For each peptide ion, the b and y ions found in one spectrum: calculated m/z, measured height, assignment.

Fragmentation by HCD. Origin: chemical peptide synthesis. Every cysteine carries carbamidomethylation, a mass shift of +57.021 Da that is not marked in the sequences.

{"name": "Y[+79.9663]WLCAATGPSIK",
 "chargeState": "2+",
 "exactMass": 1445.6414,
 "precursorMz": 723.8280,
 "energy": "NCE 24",
 "ms2": {"147.113": [7, "y1"], "260.197": [2, "y2"], "430.116": [93, "b2"], "444.282": [10, "y4"], "452.731": [1, "y9(2+)"], "501.303": [25, "y5"], "509.273": [13, "y10(2+)"], "543.200": [29, "b3"], "602.351": [27, "y6"], "673.388": [39, "y7"], "703.231": [12, "b4"], "744.425": [51, "y8"], "774.268": [11, "b5"], "845.305": [12, "b6"], "904.456": [100, "y9"], "946.353": [7, "b7"], "1003.374": [3, "b8"], "1017.540": [68, "y10"], "1300.543": [1, "b11"]}}

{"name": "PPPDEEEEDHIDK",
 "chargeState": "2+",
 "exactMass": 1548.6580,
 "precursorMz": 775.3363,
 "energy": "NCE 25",
 "ms2": {"195.113": [6, "b2"], "262.140": [10, "y2"], "375.224": [2, "y3"], "407.193": [4, "b4"], "512.283": [16, "y4"], "588.228": [10, "b10(2+)"], "644.770": [5, "b11(2+)"], "678.284": [30, "y11(2+)"], "702.284": [24, "b12(2+)"], "726.810": [100, "y12(2+)"], "923.363": [2, "b8"], "1014.437": [1, "y8"], "1038.390": [11, "b9"], "1143.480": [5, "y9"], "1175.449": [4, "b10"], "1288.533": [3, "b11"], "1355.560": [16, "y11"], "1452.613": [2, "y12"]}}

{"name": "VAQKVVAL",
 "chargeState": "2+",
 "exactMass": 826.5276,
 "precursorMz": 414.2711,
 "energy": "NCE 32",
 "ms2": {"132.102": [95, "y1"], "171.113": [53, "b2"], "203.139": [48, "y2"], "263.671": [3, "b5(2+)"], "299.171": [25, "b3"], "302.207": [5, "y3"], "427.266": [72, "b4"], "526.335": [100, "b5"], "529.371": [24, "y5"], "625.403": [27, "b6"], "657.429": [29, "y6"], "696.440": [14, "b7"], "728.466": [19, "y7"]}}

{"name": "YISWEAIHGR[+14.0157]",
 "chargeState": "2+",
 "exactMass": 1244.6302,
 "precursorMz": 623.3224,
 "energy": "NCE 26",
 "ms2": {"189.135": [14, "y1"], "246.156": [11, "y2"], "277.155": [26, "b2"], "364.187": [14, "b3"], "383.215": [21, "y3"], "441.733": [16, "y7(2+)"], "485.249": [79, "y8(2+)"], "496.299": [12, "y4"], "541.791": [14, "y9(2+)"], "567.336": [33, "y5"], "696.379": [34, "y6"], "750.346": [3, "b6"], "882.458": [22, "y7"], "969.490": [100, "y8"], "1000.489": [2, "b8"], "1057.510": [3, "b9"], "1082.574": [2, "y9"]}}